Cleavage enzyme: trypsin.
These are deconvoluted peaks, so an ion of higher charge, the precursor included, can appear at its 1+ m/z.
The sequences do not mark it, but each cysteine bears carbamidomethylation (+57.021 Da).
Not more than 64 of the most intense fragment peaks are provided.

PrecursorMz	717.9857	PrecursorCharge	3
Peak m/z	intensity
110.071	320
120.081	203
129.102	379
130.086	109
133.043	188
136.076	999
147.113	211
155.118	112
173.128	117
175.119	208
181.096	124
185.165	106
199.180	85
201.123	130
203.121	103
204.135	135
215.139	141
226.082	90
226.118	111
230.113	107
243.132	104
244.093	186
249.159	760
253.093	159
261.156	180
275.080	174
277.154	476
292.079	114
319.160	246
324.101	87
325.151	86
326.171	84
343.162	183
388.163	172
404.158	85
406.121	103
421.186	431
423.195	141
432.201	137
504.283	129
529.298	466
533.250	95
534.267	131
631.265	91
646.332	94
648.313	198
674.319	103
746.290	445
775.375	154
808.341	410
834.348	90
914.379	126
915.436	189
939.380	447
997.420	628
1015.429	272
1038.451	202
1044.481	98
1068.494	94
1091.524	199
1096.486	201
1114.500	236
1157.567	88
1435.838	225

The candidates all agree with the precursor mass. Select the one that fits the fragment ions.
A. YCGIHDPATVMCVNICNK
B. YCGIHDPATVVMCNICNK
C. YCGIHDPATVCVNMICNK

Best fit: B

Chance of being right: 0.99
Assigned peaks: {"147.113": "y1", "261.156": "y2", "421.186": "y3", "534.267": "y4", "648.313": "y5", "808.341": "y6", "939.380": "y7", "1038.451": "y8", "324.101": "b2", "631.265": "b5", "746.290": "b6", "914.379": "b8", "1015.429": "b9", "1114.500": "b10", "129.102": "y1-H2O", "130.086": "y1-NH3", "404.158": "y3-NH3", "997.420": "b9-H2O", "1096.486": "b10-H2O", "173.128": "int TV-CO", "201.123": "int TV", "253.093": "int HD", "275.080": "int CN", "292.079": "int MC", "388.163": "int CNI", "406.121": "int MCN", "423.195": "int GIHD", "110.071": "imm(H)", "133.043": "imm(C(cam))", "136.076": "imm(Y)"}